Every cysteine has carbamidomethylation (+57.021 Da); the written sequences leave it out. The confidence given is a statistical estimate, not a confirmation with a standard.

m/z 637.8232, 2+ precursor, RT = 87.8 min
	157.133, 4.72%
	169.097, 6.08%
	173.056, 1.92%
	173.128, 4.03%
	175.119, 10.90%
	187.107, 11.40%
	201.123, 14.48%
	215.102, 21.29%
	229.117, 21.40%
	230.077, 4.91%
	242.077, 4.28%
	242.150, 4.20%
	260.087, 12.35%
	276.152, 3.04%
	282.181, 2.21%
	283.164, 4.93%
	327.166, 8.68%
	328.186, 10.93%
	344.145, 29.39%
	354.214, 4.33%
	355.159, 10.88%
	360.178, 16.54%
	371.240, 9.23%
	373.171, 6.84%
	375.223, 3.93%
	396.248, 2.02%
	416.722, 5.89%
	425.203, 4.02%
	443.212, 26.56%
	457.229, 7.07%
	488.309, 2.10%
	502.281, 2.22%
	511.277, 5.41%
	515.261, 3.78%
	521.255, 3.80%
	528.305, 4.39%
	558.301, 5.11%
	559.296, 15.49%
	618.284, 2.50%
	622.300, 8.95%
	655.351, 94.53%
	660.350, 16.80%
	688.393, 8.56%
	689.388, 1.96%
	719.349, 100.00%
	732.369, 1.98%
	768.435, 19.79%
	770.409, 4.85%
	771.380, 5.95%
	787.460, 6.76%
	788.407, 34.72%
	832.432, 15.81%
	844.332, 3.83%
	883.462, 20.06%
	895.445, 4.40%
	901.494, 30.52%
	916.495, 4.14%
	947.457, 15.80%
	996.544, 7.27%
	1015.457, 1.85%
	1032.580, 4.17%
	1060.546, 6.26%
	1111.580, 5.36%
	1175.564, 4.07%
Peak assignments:
175.119 y1
521.255 y4
622.300 y5
719.349 y6
360.178 y6++
832.432 y7
416.722 y7++
947.457 y8
1060.546 y9
1175.564 y10
215.102 b2
328.186 b3
443.212 b4
558.301 y5-CH4SO
655.351 y6-CH4SO
768.435 y7-CH4SO
883.462 y8-CH4SO
996.544 y9-CH4SO
1111.580 y10-CH4SO
425.203 b4-H2O
187.107 a2
344.145 int DLD
457.229 int DLDL
Peptide matches:
1) VDLDLPTM(+15.99)QAR (confidence 0.99)
Modified residues: oxidation on M8
Molecular formula: C53H91N15O19S
Calculated monoisotopic mass: 1273.6336 Da
Precursor mass error: -1.4 ppm
Bonds covered: 8 of 10
Residues whose order the peaks leave open: M8-A10

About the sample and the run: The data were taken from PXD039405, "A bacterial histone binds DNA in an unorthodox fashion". The sample: organism: Bdellovibrio bacteriovorus; material: cells; extract: whole cell extract; method: Q Exactive, HCD, 120 min gradient. Peptides were generated by digestion with trypsin. Note that fragmentation was by HCD.